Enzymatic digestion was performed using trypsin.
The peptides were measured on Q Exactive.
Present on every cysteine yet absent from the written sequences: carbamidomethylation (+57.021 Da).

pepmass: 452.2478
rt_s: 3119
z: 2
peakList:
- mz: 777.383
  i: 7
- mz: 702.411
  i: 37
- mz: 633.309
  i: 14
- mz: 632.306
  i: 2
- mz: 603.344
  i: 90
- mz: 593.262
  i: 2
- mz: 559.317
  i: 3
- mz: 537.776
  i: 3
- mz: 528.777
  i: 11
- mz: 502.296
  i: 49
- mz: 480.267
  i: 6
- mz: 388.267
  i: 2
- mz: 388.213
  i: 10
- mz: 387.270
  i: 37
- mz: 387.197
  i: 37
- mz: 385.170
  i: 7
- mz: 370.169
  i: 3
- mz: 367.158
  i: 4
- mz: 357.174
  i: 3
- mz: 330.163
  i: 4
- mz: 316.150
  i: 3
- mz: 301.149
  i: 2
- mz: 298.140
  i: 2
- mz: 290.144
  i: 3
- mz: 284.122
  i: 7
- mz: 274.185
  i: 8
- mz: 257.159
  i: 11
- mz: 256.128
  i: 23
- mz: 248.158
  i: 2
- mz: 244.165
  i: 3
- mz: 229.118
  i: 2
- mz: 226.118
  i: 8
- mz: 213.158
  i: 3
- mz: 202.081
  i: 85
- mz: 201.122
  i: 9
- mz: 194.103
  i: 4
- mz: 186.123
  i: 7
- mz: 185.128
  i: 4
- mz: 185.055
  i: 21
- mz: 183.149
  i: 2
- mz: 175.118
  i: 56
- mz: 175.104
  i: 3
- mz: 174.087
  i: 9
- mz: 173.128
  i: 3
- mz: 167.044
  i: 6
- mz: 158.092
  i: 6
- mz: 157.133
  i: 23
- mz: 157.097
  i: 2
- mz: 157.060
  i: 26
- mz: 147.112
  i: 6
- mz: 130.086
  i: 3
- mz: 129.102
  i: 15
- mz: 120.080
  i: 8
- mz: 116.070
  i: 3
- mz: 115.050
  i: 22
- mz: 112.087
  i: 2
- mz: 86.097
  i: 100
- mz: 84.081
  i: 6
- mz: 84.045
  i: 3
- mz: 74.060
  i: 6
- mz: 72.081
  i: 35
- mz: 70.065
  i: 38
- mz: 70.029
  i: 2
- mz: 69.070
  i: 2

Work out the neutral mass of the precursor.
Result 902.481 Da; calc: (m/z − 1.00728) × 2.

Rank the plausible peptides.
SNVTDIVR [0.99]

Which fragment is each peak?
72.081 imm V
74.060 imm T
86.097 imm L/I
112.087 imm R-NH3
158.092 y1-NH3+
173.128 internal VT-CO
174.087 a2+
175.118 y1+
185.055 b2-NH3+
201.122 internal VT
202.081 b2+
213.158 internal IV
229.118 internal DI
257.159 y2-NH3+
274.185 y2+
284.122 b3-NH3+
298.140 internal VTD-H2O
301.149 b3+
316.150 internal VTD
330.163 internal TDI
385.170 b4-NH3+
387.270 y3+
502.296 y4+
603.344 y5+
702.411 y6+

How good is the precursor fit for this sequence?
Calculated m/z 452.2483 implies an error of -1.2 ppm.